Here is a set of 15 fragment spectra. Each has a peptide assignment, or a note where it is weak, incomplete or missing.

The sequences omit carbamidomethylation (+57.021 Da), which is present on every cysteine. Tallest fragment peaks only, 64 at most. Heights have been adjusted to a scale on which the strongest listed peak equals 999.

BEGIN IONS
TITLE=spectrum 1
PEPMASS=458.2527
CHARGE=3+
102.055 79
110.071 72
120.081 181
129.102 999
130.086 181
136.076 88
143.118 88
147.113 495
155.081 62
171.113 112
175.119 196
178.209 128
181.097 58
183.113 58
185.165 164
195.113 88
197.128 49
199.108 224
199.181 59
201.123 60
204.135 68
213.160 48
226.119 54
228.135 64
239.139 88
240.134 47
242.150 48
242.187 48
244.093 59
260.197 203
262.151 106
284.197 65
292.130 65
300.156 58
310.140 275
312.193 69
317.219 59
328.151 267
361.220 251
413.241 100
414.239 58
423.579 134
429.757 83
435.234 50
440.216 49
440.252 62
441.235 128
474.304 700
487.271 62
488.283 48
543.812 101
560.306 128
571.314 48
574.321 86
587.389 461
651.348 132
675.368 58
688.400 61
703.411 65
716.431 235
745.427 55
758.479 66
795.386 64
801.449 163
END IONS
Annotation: none made
Suggested sequence: unidentified

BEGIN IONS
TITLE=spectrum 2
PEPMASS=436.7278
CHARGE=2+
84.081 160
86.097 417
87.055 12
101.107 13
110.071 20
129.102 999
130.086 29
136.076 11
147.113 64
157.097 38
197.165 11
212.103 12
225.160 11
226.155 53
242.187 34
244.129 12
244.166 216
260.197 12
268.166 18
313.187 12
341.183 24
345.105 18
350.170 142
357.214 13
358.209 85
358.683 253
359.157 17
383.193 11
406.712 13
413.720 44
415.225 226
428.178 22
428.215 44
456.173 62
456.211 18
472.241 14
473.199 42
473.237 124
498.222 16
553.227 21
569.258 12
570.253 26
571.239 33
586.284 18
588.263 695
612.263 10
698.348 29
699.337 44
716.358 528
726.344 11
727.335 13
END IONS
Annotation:
147.113 → y1+ +K
244.166 → y2+ +P
358.209 → y3+ +N
473.237 → y4+ +D
588.263 → y5+ +D
716.358 → y6+ +K
358.683 → y6++
129.102 → y1-H2O+
130.086 → y1-NH3+
226.155 → y2-H2O+
341.183 → y3-NH3+
456.211 → y4-NH3+
570.253 → y5-H2O+
571.239 → y5-NH3+
698.348 → y6-H2O+
699.337 → y6-NH3+
350.170 → y6-NH3++
212.103 → int NP
244.129 → int KD
345.105 → int DDN
359.157 → int KDD
473.199 → int KDDN
84.081 → Imm-K-NH3
86.097 → Imm-L/I
87.055 → Imm-N
101.107 → Imm-K
Suggested sequence: [+42.0106]-IKDDNPK via the M+1 peak (confidence 90%)
Calculated monoisotopic mass: 870.4447 Da

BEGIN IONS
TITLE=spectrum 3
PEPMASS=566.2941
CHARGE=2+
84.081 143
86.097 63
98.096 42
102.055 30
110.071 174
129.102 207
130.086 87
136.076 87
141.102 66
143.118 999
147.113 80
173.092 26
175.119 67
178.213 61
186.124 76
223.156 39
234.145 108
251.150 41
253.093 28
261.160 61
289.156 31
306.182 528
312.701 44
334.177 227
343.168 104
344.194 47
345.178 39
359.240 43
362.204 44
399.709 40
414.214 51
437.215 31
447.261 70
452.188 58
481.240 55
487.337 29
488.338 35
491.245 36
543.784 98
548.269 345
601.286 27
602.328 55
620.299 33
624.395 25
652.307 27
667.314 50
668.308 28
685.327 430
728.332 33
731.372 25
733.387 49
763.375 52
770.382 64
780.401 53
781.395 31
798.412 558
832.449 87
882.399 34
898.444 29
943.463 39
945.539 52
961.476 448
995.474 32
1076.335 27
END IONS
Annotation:
175.119 → y1+ +R
685.327 → y5+
343.168 → y5++
798.412 → y6+ +I
399.709 → y6++
961.476 → y7+ +Y
481.240 → y7++
334.177 → b2+ +[+42.0106]-KY
447.261 → b3+ +I
667.314 → y5-H2O+
668.308 → y5-NH3+
780.401 → y6-H2O+
781.395 → y6-NH3+
943.463 → y7-H2O+
289.156 → b4-NH3++
143.118 → a1+
306.182 → a2+
261.160 → int IF
84.081 → Imm-K-NH3
86.097 → Imm-L/I
102.055 → Imm-E
136.076 → Imm-Y
Suggested sequence: [+42.0106]-KYIFSFER (confidence 90%)
Calculated monoisotopic mass: 1130.5760 Da | Error: -2.1 ppm

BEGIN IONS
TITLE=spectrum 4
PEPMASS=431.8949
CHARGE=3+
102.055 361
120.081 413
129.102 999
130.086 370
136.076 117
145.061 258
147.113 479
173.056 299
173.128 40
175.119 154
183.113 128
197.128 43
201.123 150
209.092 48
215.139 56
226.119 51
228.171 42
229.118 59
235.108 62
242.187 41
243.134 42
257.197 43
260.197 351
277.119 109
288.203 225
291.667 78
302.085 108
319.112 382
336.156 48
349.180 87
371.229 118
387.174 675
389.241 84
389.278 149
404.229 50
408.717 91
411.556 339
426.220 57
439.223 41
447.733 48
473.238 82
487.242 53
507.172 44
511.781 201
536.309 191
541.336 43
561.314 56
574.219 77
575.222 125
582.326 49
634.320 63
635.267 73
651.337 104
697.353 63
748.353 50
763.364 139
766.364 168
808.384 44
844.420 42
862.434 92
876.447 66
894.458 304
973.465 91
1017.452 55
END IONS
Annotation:
147.113 → y1+ +K
260.197 → y2+ +I
389.241 → y3+ +E
536.309 → y4+ +F
651.337 → y5+ +D
766.364 → y6+ +D
894.458 → y7+ +K
447.733 → y7++
511.781 → y8++ +K
561.314 → y9++ +V
129.102 → y1-H2O+
130.086 → y1-NH3+
242.187 → y2-H2O+
748.353 → y6-H2O+
876.447 → y7-H2O+
439.223 → y7-NH3++
243.134 → a2+
371.229 → a3+
507.172 → int DDFE
102.055 → Imm-E
120.081 → Imm-F
Suggested sequence: [+42.0106]-EVKKDDFEIK via the M+1 peak (confidence 99%)
Calculated monoisotopic mass: 1291.6660 Da

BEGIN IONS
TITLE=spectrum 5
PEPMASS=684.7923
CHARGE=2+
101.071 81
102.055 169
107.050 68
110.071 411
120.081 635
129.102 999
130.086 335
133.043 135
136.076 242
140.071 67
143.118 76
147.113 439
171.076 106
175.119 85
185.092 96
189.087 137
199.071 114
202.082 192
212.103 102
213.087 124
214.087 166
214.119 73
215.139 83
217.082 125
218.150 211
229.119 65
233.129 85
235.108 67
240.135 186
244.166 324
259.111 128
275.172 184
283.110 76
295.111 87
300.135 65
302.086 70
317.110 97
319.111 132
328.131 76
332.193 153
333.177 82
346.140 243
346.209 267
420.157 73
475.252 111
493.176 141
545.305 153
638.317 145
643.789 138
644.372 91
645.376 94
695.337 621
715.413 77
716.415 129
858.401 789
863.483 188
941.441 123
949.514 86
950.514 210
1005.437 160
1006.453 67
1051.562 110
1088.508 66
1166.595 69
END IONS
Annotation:
147.113 → y1+ +K
218.150 → y2+ +A
275.172 → y3+ +G
346.209 → y4+ +A
475.252 → y5+ +E
638.317 → y6+ +Y
695.337 → y7+ +G
858.401 → y8+ +Y
1005.437 → y9+ +M[+15.9949]
217.082 → b2+ +ES
129.102 → y1-H2O+
130.086 → y1-NH3+
941.441 → y9-CH4SO+
1088.508 → y10-CH4SO+
199.071 → b2-H2O+
346.140 → b3-H2O+
493.176 → b4-H2O+
102.055 → a1+
189.087 → a2+
235.108 → int SF
295.111 → int FM[+15.9949]
120.081 → Imm-F
136.076 → Imm-Y
1006.453 → y9+ isotope
Suggested sequence: ESFM[+15.9949]YGYEAGAK (confidence 99%)
Calculated monoisotopic mass: 1367.5704 Da | Error: -0.2 ppm

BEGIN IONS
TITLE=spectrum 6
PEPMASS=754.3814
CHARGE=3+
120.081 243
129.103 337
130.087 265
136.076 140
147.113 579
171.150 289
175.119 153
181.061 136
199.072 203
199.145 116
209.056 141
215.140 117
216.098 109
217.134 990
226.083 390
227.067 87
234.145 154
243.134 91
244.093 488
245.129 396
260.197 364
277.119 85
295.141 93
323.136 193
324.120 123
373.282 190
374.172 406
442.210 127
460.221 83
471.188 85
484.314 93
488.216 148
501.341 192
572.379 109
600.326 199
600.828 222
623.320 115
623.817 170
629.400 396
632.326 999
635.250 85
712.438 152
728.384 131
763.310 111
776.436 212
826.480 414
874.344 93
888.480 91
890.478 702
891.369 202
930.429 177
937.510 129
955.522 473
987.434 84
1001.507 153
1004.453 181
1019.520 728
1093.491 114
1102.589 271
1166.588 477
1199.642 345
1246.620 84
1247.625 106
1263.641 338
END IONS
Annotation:
147.113 → y1+ +K
260.197 → y2+ +L
373.282 → y3+ +L
501.341 → y4+ +Q
572.379 → y5+ +A
629.400 → y6+ +G
776.436 → y7+ +M[+15.9949]
890.478 → y8+ +N
1019.520 → y9+ +E
1166.588 → y10+ +F
1263.641 → y11+ +P
632.326 → y11++
129.103 → y1-H2O+
130.087 → y1-NH3+
484.314 → y4-NH3+
712.438 → y7-CH4SO+
826.480 → y8-CH4SO+
955.522 → y9-CH4SO+
1001.507 → y9-H2O+
1102.589 → y10-CH4SO+
1199.642 → y11-CH4SO+
1246.620 → y11-NH3+
600.326 → y11-CH4SO++
623.817 → y11-NH3++
623.320 → b5-H2O+
215.140 → int EI-CO
216.098 → int EN-CO
217.134 → int PF-CO
226.083 → int EN-H2O
243.134 → int EI
244.093 → int EN
245.129 → int PF
277.119 → int FE
374.172 → int PFE
488.216 → int ENPF
635.250 → int PFENM[+15.9949]
120.081 → Imm-F
600.828 → y11-CH4SO++ isotope
1247.625 → y11-NH3+ isotope
Suggested sequence: [+42.0106]-AREIELENPFENM[+15.9949]GAQLLK via the M+1 peak (confidence 90%)
Calculated monoisotopic mass: 2259.1205 Da

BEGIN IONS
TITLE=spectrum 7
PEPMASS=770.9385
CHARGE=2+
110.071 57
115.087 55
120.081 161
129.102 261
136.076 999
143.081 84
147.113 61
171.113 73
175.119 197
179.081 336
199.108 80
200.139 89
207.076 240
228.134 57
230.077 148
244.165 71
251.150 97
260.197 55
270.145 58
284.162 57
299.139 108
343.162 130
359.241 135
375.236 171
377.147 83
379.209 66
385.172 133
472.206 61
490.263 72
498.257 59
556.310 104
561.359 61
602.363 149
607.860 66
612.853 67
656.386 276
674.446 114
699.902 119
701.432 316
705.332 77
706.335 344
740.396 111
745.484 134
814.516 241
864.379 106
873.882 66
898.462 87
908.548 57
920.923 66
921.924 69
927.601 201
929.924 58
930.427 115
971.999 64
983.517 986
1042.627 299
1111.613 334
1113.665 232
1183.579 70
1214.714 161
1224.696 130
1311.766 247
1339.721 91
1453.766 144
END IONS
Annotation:
175.119 → y1+ +R
359.241 → y3+ +AI
602.363 → y5+ +KD
701.432 → y6+ +V
814.516 → y7+ +I
927.601 → y8+ +L
1042.627 → y9+ +D
1113.665 → y10+ +A
1214.714 → y11+ +T
607.860 → y11++
1311.766 → y12+ +P
656.386 → y12++
699.902 → y13++ +S
498.257 → b5+
270.145 → int PTA
385.172 → int PTAD
Suggested sequence: [+42.0106]-VSPTADLIVKDAIR via the M+1 peak (confidence 90%)
Calculated monoisotopic mass: 1538.8668 Da

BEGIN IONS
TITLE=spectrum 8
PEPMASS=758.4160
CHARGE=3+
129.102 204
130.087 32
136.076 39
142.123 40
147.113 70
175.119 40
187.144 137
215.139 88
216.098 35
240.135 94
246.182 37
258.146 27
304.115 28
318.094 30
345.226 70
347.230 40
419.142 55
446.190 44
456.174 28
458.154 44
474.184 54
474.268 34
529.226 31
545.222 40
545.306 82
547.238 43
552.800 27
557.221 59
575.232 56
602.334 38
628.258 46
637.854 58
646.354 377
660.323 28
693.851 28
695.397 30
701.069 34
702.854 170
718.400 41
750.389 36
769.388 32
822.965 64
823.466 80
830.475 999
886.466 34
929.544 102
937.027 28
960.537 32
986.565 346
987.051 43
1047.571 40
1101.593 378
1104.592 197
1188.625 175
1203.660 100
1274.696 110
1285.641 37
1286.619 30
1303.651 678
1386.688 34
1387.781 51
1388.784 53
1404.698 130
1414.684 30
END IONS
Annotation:
175.119 → y1+ +R
345.226 → y3+ +GI
474.268 → y4+ +E
545.306 → y5+ +A
646.354 → y6+ +T
830.475 → y8+ +AI
929.544 → y9+ +V
986.565 → y10+ +G
1101.593 → y11+ +D
1188.625 → y12+ +S
187.144 → int IT-CO
215.139 → int IT
240.135 → int EK-H2O
258.146 → int EK
Suggested sequence: [+42.0106]-NLREKITWSDGVAITAEGIR via the M+2 peak (confidence 90%)
Calculated monoisotopic mass: 2270.2019 Da

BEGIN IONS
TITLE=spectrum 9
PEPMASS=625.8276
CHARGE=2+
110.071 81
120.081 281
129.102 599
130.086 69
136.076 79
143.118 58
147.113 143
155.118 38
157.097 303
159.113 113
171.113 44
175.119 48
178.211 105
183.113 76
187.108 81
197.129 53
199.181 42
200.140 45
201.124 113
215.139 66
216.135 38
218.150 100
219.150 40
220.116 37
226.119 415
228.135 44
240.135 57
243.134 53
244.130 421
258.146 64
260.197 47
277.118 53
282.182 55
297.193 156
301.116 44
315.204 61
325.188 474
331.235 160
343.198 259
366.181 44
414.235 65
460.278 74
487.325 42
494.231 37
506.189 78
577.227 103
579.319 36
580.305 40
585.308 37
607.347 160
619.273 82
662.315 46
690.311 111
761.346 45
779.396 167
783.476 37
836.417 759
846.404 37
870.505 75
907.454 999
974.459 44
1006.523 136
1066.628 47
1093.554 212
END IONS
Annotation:
147.113 → y1+ +K
218.150 → y2+ +A
331.235 → y3+ +L
460.278 → y4+ +E
607.347 → y5+ +F
779.396 → y7+ +GD
836.417 → y8+ +G
907.454 → y9+ +A
1006.523 → y10+ +V
1093.554 → y11+ +S
243.134 → b2+ +[+42.0106]-LS
129.102 → y1-H2O+
130.086 → y1-NH3+
200.140 → y2-H2O+
201.124 → y2-NH3+
215.139 → a2+
143.118 → int VA-CO
159.113 → int SV-CO
171.113 → int VA
187.108 → int SV
228.135 → int VAG
240.135 → int SVA-H2O
258.146 → int SVA
277.118 → int FE
301.116 → int AGGD
120.081 → Imm-F
Suggested sequence: [+42.0106]-LSVAGGDFELAK via the M+2 peak (confidence 90%)
Calculated monoisotopic mass: 1247.6398 Da

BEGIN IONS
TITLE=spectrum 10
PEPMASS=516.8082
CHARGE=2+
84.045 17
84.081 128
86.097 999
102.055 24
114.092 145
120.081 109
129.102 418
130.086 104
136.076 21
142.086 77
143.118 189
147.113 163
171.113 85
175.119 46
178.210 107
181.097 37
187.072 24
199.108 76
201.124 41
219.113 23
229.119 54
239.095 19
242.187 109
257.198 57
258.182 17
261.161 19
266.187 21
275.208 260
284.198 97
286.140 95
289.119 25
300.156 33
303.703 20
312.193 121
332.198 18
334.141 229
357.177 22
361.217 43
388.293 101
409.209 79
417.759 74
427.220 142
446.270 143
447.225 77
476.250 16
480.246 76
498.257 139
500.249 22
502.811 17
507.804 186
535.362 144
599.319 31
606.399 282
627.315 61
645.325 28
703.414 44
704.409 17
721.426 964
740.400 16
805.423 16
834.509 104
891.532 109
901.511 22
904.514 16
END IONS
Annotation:
147.113 → y1+ +K
275.208 → y2+ +K
904.514 → y8+
242.187 → b2+ +KL
129.102 → y1-H2O+
130.086 → y1-NH3+
257.198 → y2-H2O+
258.182 → y2-NH3+
312.193 → b3-NH3+
427.220 → b4-NH3+
740.400 → b7-H2O+
507.804 → precursor-H2O++
84.045 → Imm-Q-NH3
84.081 → Imm-K-NH3
86.097 → Imm-L/I
Suggested sequence: KLSN[+0.9840]VSQKK (confidence 80%); or KLSNVSQ[+0.9840]KK (confidence 15%)

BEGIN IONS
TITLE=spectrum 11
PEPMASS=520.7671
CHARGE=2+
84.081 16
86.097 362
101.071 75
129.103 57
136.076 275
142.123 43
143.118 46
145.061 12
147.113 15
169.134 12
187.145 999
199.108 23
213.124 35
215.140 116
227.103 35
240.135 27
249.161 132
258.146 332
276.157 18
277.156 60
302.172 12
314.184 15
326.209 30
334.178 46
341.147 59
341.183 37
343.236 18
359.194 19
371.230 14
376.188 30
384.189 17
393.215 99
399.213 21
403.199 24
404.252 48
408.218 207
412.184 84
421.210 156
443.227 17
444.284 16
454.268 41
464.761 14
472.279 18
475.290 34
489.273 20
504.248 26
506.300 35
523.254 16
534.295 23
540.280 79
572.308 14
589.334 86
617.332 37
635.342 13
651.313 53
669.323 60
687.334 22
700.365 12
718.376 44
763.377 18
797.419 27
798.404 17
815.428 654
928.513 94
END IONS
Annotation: none made
Suggested sequence: no reliable match

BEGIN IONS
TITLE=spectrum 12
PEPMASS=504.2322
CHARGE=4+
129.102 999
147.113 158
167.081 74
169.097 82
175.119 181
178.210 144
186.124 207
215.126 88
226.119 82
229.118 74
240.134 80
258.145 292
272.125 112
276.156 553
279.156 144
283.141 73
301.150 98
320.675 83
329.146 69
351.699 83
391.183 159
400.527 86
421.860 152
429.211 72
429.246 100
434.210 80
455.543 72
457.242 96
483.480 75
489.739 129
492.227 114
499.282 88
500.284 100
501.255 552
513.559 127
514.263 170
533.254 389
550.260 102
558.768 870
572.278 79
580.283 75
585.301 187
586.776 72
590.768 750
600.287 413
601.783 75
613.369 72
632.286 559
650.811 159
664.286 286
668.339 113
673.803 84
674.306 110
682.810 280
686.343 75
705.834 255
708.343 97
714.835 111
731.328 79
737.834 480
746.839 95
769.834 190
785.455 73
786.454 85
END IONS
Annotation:
175.119 → y1+ +R
351.699 → y5++
489.739 → y7++ +M[+15.9949]E
533.254 → y8++ +S
590.768 → y9++ +D
664.286 → y10++ +M[+15.9949]
186.124 → b2+ +GK
301.150 → b3+ +D
457.242 → b5+ +GV
514.263 → b6+ +G
585.301 → b7+ +A
686.343 → b8+ +T
572.278 → y4-NH3+
501.255 → y8-CH4SO++
558.768 → y9-CH4SO++
632.286 → y10-CH4SO++
769.834 → y13-H2O++
169.097 → b2-NH3+
283.141 → b3-H2O+
668.339 → b8-H2O+
429.246 → a5+
272.125 → int DGV
329.146 → int DGVG
Suggested sequence: GKDGVGATM[+15.9949]DSM[+15.9949]ELERER via the M+1 peak (confidence 99%)
Calculated monoisotopic mass: 2011.8939 Da

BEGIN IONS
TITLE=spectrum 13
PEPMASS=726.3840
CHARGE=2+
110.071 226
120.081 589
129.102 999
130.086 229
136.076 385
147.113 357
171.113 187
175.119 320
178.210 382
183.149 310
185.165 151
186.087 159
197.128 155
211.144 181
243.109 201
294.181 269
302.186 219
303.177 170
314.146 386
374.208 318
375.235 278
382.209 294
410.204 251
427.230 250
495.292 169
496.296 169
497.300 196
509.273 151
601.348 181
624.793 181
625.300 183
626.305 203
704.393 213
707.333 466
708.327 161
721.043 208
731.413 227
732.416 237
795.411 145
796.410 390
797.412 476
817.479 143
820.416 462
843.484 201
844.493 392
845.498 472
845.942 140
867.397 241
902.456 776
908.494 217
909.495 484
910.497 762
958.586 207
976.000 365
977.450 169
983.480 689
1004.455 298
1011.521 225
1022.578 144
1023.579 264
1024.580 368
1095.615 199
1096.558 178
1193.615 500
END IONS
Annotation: none made
Suggested sequence: no peptide assigned

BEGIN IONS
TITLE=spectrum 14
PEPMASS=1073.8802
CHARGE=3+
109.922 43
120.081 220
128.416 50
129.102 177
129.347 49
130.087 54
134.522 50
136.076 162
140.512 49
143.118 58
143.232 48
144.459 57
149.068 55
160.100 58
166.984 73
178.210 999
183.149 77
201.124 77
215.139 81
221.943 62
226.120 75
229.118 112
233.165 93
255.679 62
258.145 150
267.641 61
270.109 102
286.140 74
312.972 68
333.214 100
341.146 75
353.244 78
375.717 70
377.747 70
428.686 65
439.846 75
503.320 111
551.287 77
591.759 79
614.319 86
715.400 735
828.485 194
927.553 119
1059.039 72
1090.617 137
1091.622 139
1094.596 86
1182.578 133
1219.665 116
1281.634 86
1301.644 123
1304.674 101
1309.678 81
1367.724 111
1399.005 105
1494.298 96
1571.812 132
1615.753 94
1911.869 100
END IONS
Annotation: none made
Suggested sequence: no confident match

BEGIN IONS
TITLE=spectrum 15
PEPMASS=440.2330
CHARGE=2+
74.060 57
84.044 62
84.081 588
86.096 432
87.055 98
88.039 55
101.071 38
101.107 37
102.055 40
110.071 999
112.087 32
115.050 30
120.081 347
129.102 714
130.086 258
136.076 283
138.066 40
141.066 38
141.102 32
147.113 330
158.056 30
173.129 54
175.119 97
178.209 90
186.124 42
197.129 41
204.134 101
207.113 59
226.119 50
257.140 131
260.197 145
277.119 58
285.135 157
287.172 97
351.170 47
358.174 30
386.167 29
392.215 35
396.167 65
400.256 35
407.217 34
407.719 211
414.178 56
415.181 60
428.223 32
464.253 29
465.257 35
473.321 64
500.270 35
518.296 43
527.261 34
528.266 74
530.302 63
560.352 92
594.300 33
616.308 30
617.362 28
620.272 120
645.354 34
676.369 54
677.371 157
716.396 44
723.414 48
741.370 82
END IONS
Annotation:
147.113 → y1+ +K
260.197 → y2+ +I
358.174 → b3+ +KNN[+0.9840]
620.272 → b5+ +DF
129.102 → y1-H2O+
130.086 → y1-NH3+
226.119 → b2-NH3+
101.107 → a1+
84.081 → Imm-K-NH3
86.096 → Imm-L/I
87.055 → Imm-N
88.039 → Imm-D
120.081 → Imm-F
Suggested sequence: KNN[+0.9840]DFIK (confidence 50%); or KN[+0.9840]NDFIK (confidence 45%)

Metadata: Species of origin: Borreliella burgdorferi. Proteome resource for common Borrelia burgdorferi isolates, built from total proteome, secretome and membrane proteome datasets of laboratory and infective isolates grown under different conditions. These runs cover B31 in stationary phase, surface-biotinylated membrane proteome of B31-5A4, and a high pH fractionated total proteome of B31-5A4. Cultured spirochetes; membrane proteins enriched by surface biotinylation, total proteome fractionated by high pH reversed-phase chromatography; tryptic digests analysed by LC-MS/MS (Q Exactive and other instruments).